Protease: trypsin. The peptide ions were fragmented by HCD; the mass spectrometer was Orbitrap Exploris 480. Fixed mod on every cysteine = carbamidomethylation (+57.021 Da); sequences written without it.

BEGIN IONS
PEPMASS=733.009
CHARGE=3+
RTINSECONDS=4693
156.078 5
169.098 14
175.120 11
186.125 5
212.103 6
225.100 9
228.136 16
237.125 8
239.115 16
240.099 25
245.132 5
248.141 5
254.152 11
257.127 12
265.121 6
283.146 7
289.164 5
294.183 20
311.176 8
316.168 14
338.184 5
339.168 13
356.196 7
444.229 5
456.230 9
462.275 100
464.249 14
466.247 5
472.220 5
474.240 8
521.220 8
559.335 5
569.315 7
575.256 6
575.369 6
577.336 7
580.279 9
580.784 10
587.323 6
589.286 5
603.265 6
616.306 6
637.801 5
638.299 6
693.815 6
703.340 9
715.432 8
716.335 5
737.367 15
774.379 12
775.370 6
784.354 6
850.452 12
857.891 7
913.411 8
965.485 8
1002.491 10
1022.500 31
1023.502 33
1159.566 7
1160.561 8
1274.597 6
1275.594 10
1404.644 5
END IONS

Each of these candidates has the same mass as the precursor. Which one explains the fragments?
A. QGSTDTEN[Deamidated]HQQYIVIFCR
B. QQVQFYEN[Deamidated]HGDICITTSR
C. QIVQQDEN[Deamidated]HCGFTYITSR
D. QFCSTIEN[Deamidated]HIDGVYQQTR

B, that is, QQVQFYEN[Deamidated]HGDICITTSR. Matches (b and y ions) = 1 for A, 13 for B, 2 for C and 1 for D.

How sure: 98%
Annotated peaks: y1 (175.120), b2-H2O (239.115), b2-NH3 (240.099), b2 (257.127), b3-H2O (338.184), b3-NH3 (339.168), b3 (356.196), y4 (464.249), b4-H2O (466.247), y8-H2O(2+) (474.240), y5 (577.336), y10(2+) (580.279), y10(2+) M+1 (580.784), y11(2+) (637.801), y11(2+) M+1 (638.299), y12-NH3(2+) (693.815), y6 (737.367), y7 (850.452), y8 (965.485), y9 (1022.500), y9 M+1 (1023.502), y10 (1159.566), y10 M+1 (1160.561), y11 (1274.597)